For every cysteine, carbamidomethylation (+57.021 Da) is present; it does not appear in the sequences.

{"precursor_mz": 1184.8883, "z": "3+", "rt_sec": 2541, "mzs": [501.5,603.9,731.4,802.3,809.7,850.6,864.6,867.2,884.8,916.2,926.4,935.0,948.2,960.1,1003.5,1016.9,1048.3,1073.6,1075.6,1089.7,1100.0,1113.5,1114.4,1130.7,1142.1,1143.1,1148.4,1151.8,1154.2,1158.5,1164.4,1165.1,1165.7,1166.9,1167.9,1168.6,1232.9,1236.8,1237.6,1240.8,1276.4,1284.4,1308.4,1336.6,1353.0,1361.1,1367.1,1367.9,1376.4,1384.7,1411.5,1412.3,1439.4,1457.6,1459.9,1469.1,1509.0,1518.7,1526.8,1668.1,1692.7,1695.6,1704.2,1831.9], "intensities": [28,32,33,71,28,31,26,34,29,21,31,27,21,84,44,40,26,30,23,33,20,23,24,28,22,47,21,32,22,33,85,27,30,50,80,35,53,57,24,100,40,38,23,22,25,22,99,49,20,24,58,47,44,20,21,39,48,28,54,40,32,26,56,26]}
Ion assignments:
501.5,y5
731.4,y7 or b7
802.3,y8
916.2,b18++
1048.3,y20++
1073.6,b10
1089.7,y11
1113.5,b11-NH3
1114.4,y21++
1130.7,b11
1232.9,b23++
1236.8,y12
1237.6,y12 13C
1240.8,y24++
1276.4,b24++
1361.1,y26++
1367.1,b26-H2O++
1376.4,b26++
1411.5,y27++ or b27++
1457.6,b14
1469.1,b28++
1509.0,y29++
1518.7,y15-NH3
1526.8,b29++
1668.1,b32++
1704.2,b33++
1831.9,b18
Proposed sequence: TAFCGPPTQIGPVMGTTN[Deamidated]WADIFSTVADDPDAAK [likely, 80%]; else another sequence or form [long shot, 20%]
Observed mass: 3551.643 Da

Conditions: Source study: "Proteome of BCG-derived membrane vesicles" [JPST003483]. Source organism: Mycobacterium tuberculosis variant bovis BCG. Digested with trypsin. Source instrument: LTQ Orbitrap Velos Pro. The fragment scans are low resolution (about ±0.5 m/z).